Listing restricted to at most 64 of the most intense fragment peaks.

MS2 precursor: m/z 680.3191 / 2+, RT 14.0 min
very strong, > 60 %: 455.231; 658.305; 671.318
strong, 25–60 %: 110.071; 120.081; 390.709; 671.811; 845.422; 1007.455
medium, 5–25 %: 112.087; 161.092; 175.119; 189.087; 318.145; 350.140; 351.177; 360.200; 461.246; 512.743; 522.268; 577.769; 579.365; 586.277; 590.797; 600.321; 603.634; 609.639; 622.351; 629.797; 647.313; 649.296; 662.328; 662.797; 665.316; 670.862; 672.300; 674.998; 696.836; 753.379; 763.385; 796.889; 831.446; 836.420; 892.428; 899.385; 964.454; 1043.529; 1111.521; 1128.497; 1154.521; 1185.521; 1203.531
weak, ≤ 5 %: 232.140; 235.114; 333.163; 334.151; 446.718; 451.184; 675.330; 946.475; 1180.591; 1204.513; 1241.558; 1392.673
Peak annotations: [(175.12, "y1 +R"), (232.14, "y2 +G"), (360.20, "y3 +Q"), (461.25, "y4 +T"), (390.71, "y6^2 +YR"), (455.23, "y7^2 +E"), (512.74, "y8^2 +D"), (586.28, "y9^2 +F"), (629.80, "y10^2 +S"), (189.09, "b2 +TS"), (451.18, "b4 +FD"), (899.39, "b7 +EYR"), (1128.50, "b9 +TQ"), (1185.52, "b10 +G"), (600.32, "y5-NH3"), (763.39, "y6-NH3"), (892.43, "y7-NH3"), (446.72, "y7-NH3^2"), (1007.46, "y8-NH3"), (1154.52, "y9-NH3"), (577.77, "y9-NH3^2"), (1241.56, "y10-NH3"), (318.15, "b3-H2O"), (161.09, "a2"), (671.32, "precursor-H2O^2"), (671.81, "precursor-NH3^2"), (112.09, "imm. R-NH3"), (120.08, "imm. F")]
Best match: TSFDEYRTQGR - 99%
Mods: none; Formula: C57H86N18O21; Calculated monoisotopic mass: 1358.6215 Da; Precursor error: +1.6 ppm; Backbone bonds with an ion: 9 of 10; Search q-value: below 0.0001; From protein: DNA topoisomerase (ATP-hydrolyzing) (Amuc_1286, B2URM6); Organism: Akkermansia muciniphila; Order taken from the database: Y6-R7
Likely co-fragmented peptide: VNHPSLPDHPDHDLYKR [z=3] - b3 351.18, y4 579.37, y6 831.45, y7 946.48, y8 1043.53, y9 1180.59, y11 1392.67

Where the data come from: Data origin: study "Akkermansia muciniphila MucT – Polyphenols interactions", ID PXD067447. Species: Akkermansia muciniphila ATCC BAA-835. Conditions of this sample: strain: MucT (ATCC BAA-835); material: cells; medium: basal medium; treatment: vehicle control; time: 12 h. Digest: trypsin. Spectra were recorded on Orbitrap Exploris 480 using HCD fragmentation.